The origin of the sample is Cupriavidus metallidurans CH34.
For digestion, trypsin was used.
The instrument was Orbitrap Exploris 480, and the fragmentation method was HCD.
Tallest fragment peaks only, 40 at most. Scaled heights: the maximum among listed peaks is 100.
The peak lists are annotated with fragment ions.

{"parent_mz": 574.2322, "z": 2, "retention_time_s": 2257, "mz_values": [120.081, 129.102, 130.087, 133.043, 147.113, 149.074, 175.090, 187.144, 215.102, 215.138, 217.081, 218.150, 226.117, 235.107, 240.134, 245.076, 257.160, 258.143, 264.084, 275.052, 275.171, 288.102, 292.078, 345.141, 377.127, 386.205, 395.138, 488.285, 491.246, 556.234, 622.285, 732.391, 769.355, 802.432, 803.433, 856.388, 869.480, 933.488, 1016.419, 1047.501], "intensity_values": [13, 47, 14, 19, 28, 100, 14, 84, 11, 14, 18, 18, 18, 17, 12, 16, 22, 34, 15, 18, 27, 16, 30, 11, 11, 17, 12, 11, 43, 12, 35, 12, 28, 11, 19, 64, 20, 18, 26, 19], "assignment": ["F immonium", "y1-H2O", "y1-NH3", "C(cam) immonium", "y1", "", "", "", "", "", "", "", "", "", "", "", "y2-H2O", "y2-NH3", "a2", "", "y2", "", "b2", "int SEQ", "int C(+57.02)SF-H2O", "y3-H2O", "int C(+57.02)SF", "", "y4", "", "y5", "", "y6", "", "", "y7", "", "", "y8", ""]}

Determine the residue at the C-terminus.
Lysine, K.

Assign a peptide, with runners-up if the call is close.
#1 MC(+57.02)SFMSEQK	high, 99%

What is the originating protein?
NADH dehydrogenase chain E (nuoE, Q1LPV9), residues 142 to 150.

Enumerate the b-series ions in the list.
b2.